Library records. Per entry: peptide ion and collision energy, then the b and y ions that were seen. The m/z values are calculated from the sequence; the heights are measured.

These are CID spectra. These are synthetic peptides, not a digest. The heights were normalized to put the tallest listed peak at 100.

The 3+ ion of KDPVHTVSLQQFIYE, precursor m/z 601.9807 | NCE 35
244.13[1] [b2]
289.16[1] [b5++]
311.12[20] [y2]
339.68[1] [b6++]
341.18[1] [b3]
389.22[1] [b7++]
424.21[1] [y3]
432.73[1] [b8++]
440.25[1] [b4]
489.27[1] [b9++]
553.30[16] [b10++]
571.28[2] [y4]
577.31[1] [b5]
617.33[4] [b11++]
678.36[1] [b6]
690.87[9] [b12++]
699.33[1] [y5]
732.38[2] [y12++]
747.41[100] [b13++]
777.43[1] [b7]
780.91[1] [y13++]
827.39[1] [y6]
828.94[33] [b14++]
838.42[1] [y14++]
864.46[1] [b8]
940.48[1] [y7]
977.54[1] [b9]
1027.51[1] [y8]
1105.60[1] [b10]
1126.58[1] [y9]
1380.73[1] [b12]

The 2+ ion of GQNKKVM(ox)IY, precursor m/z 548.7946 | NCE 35
182.08[15] [y1]
186.09[28] [b2]
295.17[33] [y2]
300.13[8] [b3]
328.20[2] [b6++]
399.23[6] [y6++]
401.72[17] [b7++]
428.23[6] [b4]
442.20[24] [y3]
456.25[38] [y7++]
458.26[100] [b8++]
520.28[6] [y8++]
541.27[3] [y4]
556.32[9] [b5]
655.39[38] [b6]
669.36[38] [y5]
797.46[20] [y6]
802.42[46] [b7]
911.50[46] [y7]
915.51[13] [b8]

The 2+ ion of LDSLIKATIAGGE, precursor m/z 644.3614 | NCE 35
205.08[15] [y2]
229.12[21] [b2]
262.10[25] [y3]
316.15[19] [b3]
333.14[46] [y4]
371.23[6] [b7++]
429.23[32] [b4]
430.25[13] [y9++]
446.22[33] [y5]
478.29[8] [b9++]
530.31[51] [y11++]
542.32[55] [b5]
542.32[55] [b11++]
547.27[38] [y6]
587.82[65] [y12++]
618.31[50] [y7]
670.41[9] [b6]
741.45[24] [b7]
746.40[100] [y8]
842.50[45] [b8]
859.49[84] [y9]
955.58[79] [b9]
972.57[15] [y10]
1026.62[88] [b10]
1059.60[50] [y11]
1083.64[22] [b11]
1140.66[19] [b12]
1174.63[8] [y12]

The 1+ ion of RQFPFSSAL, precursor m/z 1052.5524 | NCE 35
377.20[4] [y4]
432.24[21] [b3]
524.27[2] [y5]
529.29[3] [b4]
621.32[77] [y6]
676.36[19] [b5]
763.39[20] [b6]
768.39[40] [y7]
850.42[35] [b7]
896.45[9] [y8]
921.46[100] [b8]

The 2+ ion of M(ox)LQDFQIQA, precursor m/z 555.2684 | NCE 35
218.11[21] [y2]
261.13[2] [b2]
331.20[38] [y3]
389.19[7] [b3]
459.26[25] [y4]
504.21[7] [b4]
606.32[4] [y5]
651.28[38] [b5]
721.35[5] [y6]
779.34[100] [b6]
849.41[1] [y7]
892.42[58] [b7]
962.49[1] [y8]
1020.48[1] [b8]

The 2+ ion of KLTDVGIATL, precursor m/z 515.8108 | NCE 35
233.15[33] [y2]
242.19[5] [b2]
279.17[1] [b5++]
304.19[38] [y3]
343.23[12] [b3]
364.22[1] [b7++]
399.74[10] [b8++]
417.27[2] [y4]
450.26[86] [b9++]
458.26[12] [b4]
474.29[42] [y5]
557.33[51] [b5]
573.36[11] [y6]
614.35[5] [b6]
688.39[10] [y7]
727.43[100] [b7]
789.44[5] [y8]
798.47[70] [b8]
899.52[45] [b9]
902.52[1] [y9]

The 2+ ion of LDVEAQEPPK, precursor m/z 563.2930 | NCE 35
229.12[25] [b2]
244.17[7] [y2]
328.19[16] [b3]
335.18[1] [y6++]
341.22[100] [y3]
399.70[1] [y7++]
449.24[59] [y8++]
457.23[22] [b4]
470.26[24] [y4]
506.75[2] [y9++]
528.27[17] [b5]
598.32[27] [y5]
656.33[18] [b6]
669.36[61] [y6]
785.37[84] [b7]
798.40[74] [y7]
882.42[4] [b8]
897.47[62] [y8]
979.47[3] [b9]
1012.49[9] [y9]

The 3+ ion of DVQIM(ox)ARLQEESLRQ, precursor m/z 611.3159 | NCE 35
215.10[11] [b2]
252.15[1] [y4++]
303.18[6] [y2]
343.16[24] [b3]
381.19[2] [y6++]
415.71[7] [b7++]
416.26[8] [y3]
445.22[5] [y7++]
456.25[15] [b4]
472.26[9] [b8++]
501.76[10] [y8++]
503.29[15] [y4]
536.28[29] [b9++]
579.81[22] [y9++]
600.81[17] [b10++]
603.28[19] [b5]
615.33[3] [y10++]
632.34[16] [y5]
665.33[17] [b11++]
674.32[12] [b6]
688.85[100] [y11++]
708.84[7] [b12++]
745.39[70] [y12++]
761.38[28] [y6]
765.39[36] [b13++]
809.42[78] [y13++]
830.42[8] [b7]
843.44[84] [b14++]
889.44[8] [y7]
943.50[4] [b8]
1002.52[6] [y8]
1071.56[2] [b9]
1158.62[1] [y9]
1200.60[1] [b10]
1229.66[1] [y10]
1376.70[1] [y11]
1529.76[1] [b13]